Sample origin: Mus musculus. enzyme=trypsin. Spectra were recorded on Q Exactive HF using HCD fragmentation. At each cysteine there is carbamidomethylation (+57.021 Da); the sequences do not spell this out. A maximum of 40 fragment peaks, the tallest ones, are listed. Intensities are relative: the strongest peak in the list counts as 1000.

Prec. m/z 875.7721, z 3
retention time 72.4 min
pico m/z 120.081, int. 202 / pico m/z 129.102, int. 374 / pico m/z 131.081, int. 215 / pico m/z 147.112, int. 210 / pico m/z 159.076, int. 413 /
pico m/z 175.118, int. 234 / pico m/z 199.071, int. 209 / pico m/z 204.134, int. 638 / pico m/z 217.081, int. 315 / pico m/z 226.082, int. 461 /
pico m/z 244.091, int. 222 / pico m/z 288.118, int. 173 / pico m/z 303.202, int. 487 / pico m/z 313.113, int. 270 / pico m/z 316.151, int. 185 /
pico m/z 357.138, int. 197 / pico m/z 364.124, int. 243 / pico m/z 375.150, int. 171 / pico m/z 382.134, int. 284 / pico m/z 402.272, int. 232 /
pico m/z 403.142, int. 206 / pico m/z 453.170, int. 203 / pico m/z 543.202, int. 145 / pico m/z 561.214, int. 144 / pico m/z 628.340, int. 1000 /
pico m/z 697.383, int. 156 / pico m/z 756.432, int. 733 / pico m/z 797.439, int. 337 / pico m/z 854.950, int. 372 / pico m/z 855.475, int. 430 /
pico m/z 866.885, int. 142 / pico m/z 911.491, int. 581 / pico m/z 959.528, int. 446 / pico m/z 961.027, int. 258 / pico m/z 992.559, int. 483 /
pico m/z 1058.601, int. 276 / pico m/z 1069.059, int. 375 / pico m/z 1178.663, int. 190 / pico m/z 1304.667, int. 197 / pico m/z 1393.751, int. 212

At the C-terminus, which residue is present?
R (arginine).

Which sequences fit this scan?
1) ENSSASEVLDSLSQSVHVKPENLR - 99%

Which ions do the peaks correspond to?
175.118 = y(1), 628.340 = y(5), 756.432 = y(6), 992.559 = y(8), 1178.663 = y(10), 1393.751 = y(12), 697.383 = y(12) 2+, 797.439 = y(14) 2+, 854.950 = y(15) 2+, 911.491 = y(16) 2+, 961.027 = y(17) 2+, 1069.059 = y(19) 2+, 244.091 = b(2), 226.082 = b(2)-H2O, 313.113 = b(3)-H2O, 199.071 = int(SE-H2O), 217.081 = int(SE), 288.118 = int(ASE), 316.151 = int(SEV)
Likely co-fragmented peptide: SATDADMVNSGWLVVGK [z=2] - 147.112 = y(1), 159.076 = b(2), 204.134 = y(2), 303.202 = y(3), 375.150 = b(4), 402.272 = y(4), 561.214 = b(6), 959.528 = y(9), 1058.601 = y(10), 1304.667 = y(12)